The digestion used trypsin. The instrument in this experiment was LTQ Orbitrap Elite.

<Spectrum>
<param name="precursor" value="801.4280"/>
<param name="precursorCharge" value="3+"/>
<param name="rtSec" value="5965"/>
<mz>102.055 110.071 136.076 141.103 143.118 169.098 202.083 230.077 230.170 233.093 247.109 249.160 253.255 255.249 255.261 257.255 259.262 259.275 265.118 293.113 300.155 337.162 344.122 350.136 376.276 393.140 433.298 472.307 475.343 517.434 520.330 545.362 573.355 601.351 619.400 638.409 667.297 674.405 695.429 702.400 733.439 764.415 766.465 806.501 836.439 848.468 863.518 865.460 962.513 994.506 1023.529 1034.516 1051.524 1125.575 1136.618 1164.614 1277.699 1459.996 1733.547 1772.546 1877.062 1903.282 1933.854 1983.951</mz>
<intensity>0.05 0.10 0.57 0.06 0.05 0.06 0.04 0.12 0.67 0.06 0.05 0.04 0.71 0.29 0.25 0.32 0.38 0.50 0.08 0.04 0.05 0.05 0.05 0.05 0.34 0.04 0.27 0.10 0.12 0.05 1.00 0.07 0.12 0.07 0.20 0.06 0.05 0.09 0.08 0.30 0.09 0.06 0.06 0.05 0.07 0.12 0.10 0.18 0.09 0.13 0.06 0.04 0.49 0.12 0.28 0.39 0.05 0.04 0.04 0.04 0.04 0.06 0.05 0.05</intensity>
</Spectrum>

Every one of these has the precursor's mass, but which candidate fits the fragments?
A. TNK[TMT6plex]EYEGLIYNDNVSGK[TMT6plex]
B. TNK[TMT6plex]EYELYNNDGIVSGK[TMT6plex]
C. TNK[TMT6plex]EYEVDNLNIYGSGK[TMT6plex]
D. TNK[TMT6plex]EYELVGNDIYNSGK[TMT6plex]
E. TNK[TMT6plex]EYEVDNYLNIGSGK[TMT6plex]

A fits best. Tally of matched b and y ions: 15 for A, 8 for B, 7 for C, 7 for D and 7 for E.

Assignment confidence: near certain
Assignments: 520.33 = y3; 230.17 = cleaved tag; 136.08 = immonium Y; 1051.52 = b7; 1164.61 = b8; 376.28 = y1; 702.40 = b4; 1136.62 = a8; 433.30 = y2; 619.40 = y4; 865.46 = b5; 994.51 = b6; 573.36 = b3; 848.47 = y6; 1125.58 = y8; 230.08 = ND internal; 472.31 = NK[TMT6plex] internal; 962.51 = y7; 733.44 = y5; 674.41 = a4; 265.12 = EY-CO internal; 545.36 = a3; 601.35 = NK[TMT6plex]E internal; 1023.53 = a7; 764.42 = NK[TMT6plex]EY internal; 350.14 = YEG internal; 344.12 = NDN internal; 300.16 = EGL internal; 1277.70 = b9; 102.06 = immonium E; 202.08 = ND-CO internal; 293.11 = EY internal; 393.14 = YND internal